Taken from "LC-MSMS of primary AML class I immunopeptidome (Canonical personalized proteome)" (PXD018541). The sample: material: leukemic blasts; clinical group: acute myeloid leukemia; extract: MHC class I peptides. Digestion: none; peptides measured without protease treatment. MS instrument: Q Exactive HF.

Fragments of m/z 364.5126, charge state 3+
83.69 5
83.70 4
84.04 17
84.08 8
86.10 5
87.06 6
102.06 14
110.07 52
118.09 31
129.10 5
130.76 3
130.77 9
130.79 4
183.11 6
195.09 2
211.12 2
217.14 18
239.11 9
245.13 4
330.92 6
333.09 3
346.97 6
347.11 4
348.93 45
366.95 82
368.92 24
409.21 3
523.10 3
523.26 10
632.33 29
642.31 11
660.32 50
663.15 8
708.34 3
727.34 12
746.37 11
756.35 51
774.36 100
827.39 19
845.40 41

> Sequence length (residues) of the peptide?
It has 10 residues.

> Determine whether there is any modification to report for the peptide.
None to report.

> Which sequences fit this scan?
HTINGHNAEV [almost certain, 99%]

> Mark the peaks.
84.04 -> imm(E-H2O), 86.10 -> imm(L/I), 87.06 -> imm(N), 102.06 -> imm(E), 110.07 -> imm(H), 118.09 -> y1, 195.09 -> internal GH, 211.12 -> a2, 239.11 -> b2, 523.26 -> b5, 632.33 -> a6, 642.31 -> b6-H2O, 660.32 -> b6, 746.37 -> a7, 756.35 -> b7-H2O, 774.36 -> b7, 827.39 -> b8-H2O, 845.40 -> b8

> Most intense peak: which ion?
That peak, m/z 774.36, is b7: the first 7 residues (HTINGHN), charge 1+.